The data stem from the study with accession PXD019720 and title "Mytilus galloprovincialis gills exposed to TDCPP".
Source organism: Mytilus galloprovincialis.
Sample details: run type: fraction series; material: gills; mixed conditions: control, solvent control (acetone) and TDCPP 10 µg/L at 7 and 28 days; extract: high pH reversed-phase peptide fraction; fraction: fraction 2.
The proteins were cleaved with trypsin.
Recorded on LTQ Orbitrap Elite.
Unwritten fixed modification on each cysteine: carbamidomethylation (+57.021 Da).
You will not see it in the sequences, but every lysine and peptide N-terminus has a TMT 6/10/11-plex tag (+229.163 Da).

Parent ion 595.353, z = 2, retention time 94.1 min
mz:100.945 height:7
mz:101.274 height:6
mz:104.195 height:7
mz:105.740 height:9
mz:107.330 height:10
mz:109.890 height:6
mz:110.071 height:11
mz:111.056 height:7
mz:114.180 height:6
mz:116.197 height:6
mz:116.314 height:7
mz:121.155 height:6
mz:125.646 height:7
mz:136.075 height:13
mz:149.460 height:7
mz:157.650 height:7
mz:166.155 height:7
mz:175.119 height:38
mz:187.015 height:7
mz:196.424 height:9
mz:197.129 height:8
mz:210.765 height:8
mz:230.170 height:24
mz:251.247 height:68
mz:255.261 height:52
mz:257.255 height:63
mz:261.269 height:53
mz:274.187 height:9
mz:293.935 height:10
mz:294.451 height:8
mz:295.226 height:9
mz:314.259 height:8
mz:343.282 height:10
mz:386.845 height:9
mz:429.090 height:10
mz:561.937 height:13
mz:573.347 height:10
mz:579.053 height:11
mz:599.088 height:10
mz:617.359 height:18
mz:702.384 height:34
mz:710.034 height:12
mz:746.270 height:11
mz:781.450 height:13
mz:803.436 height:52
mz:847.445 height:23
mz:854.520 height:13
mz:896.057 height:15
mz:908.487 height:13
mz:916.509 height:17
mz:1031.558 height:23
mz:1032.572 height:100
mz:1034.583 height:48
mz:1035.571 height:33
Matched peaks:
  175.119 y1
  230.170 intact tag
  274.187 y2
  573.347 b3
  617.359 y5
  702.384 b4
  803.436 b5
  847.445 y7
  916.509 b6
Hits: {"LTEETIVR": "98%"}
Share of listed intensity explained: 22% | Bond coverage: 6 of 7 | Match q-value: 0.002 | Protein match: Oxysterol-binding protein-related protein 5/8 (MGAL_10B052310, A0A8B6GM08) | Position in protein: 393-400 | Species: Mytilus galloprovincialis | Precursor neutral mass: 1188.691 Da | Stretches of unproven order: T2-E3